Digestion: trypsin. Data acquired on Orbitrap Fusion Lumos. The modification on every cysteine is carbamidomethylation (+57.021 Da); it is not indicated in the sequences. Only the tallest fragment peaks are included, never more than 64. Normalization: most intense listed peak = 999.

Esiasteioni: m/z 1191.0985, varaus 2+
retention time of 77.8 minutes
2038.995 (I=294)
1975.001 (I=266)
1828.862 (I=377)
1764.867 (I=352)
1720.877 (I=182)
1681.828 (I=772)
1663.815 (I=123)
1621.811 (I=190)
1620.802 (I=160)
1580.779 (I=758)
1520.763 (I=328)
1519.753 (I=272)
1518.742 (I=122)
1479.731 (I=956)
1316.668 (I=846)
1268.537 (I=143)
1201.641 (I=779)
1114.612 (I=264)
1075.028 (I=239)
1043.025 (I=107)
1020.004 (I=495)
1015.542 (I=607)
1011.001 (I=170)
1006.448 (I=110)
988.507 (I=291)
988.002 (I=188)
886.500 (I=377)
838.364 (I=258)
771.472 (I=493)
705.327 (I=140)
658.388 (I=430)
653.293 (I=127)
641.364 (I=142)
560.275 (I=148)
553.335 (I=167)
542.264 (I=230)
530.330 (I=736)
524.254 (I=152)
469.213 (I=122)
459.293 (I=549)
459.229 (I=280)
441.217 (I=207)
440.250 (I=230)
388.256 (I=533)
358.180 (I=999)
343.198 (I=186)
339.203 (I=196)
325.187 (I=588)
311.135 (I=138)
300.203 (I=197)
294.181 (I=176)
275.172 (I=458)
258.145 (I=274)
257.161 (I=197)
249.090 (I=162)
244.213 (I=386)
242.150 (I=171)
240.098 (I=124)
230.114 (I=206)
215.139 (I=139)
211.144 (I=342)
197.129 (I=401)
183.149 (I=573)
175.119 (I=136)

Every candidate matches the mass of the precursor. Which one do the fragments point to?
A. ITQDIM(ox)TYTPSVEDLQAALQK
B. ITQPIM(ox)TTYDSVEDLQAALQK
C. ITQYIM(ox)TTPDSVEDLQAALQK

Candidate B, ITQPIM(ox)TTYDSVEDLQAALQK. Matched b and y fragment ions: 14 for A, 21 for B and 15 for C.

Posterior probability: 0.99
Labelled peaks: 275.172 y2, 388.256 y3, 459.293 y4, 530.330 y5, 658.388 y6, 771.472 y7, 886.500 y8, 1015.542 y9, 1114.612 y10, 1201.641 y11, 1316.668 y12, 1479.731 y13, 1580.779 y14, 1681.828 y15, 1828.862 y16, 2038.995 y18, 1020.004 y18 2+, 215.139 b2, 343.198 b3, 440.250 b4, 553.335 b5, 257.161 y2-H2O, 258.145 y2-NH3, 641.364 y6-NH3, 1663.815 y15-H2O, 1764.867 y16-CH4SO, 1975.001 y18-CH4SO, 988.002 y18-CH4SO 2+, 1011.001 y18-H2O 2+, 1075.028 y19-H2O 2+, 197.129 b2-H2O, 325.187 b3-H2O, 183.149 int. PI-CO, 211.144 int. PI, 230.114 int. TQ, 242.150 int. LQ, 249.090 int. M(ox)T, 339.203 int. QPI, 358.180 int. PIM(ox), 459.229 int. PIM(ox)T, 560.275 int. PIM(ox)TT, 988.507 y18-CH4SO 2+ isotope